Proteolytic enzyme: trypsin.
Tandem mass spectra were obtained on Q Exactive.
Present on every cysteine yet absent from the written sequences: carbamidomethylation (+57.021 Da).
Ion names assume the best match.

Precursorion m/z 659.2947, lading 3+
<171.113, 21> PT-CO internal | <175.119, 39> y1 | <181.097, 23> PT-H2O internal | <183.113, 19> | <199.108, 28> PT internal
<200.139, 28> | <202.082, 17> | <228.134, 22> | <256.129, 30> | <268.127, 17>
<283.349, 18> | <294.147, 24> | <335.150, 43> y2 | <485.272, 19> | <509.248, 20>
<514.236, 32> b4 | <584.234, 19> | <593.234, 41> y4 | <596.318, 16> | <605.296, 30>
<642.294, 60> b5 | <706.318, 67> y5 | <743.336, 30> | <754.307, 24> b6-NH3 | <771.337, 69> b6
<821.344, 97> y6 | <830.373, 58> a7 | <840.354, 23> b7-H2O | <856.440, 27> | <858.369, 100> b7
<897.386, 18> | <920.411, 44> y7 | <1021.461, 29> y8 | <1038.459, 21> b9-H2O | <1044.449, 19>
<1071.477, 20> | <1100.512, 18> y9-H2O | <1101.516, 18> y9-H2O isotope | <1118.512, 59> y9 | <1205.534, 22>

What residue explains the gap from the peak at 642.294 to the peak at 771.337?
The gap amounts to 129.043; the matching residue is glutamate (E) at residue mass 129.043.

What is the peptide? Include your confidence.
RNENQESPTVDLEECR (0.99)